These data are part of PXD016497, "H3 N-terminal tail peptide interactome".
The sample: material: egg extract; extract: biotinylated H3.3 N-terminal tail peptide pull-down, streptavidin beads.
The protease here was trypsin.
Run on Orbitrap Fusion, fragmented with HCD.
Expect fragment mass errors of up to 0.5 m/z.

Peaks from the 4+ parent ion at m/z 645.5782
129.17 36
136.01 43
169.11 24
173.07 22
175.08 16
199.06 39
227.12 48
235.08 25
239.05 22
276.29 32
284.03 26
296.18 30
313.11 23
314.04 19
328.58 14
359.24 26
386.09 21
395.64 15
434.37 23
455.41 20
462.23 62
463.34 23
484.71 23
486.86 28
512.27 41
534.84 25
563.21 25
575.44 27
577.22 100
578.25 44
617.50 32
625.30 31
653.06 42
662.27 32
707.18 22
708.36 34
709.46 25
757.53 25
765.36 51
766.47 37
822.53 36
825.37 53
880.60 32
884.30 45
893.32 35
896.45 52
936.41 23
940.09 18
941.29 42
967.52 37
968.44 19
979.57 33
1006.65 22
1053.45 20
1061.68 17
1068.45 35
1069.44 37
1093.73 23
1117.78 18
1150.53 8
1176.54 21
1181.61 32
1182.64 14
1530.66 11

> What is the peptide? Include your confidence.
NNTQELLTQLHHTIDLMDSVTR (prob. 99%)

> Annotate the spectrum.
577.22 is y5+, 462.23 is y4+, 896.45 is b8-H2O+, 884.30 is y15++, 578.25 is y5+ M+1, 822.53 is b14++ or y21+++, 708.36 is y6+, 276.29 is y2+, 463.34 is y4+ M+1, 313.11 is b3-NH3+, 936.41 is y8+, 1176.54 is y20++, 1061.68 is y18++, 175.08 is y1+, 1530.66 is b13+, 1150.53 is y10+

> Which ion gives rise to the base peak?
The peak at m/z 577.22 is assigned to y5+, which represents the last 5 residues (DSVTR), charge 1+.

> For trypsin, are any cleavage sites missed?
No missed cleavages.

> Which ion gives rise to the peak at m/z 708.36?
For m/z 708.36, the assignment is y6+: the last 6 residues (MDSVTR), charge 1+.

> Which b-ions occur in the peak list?
b13.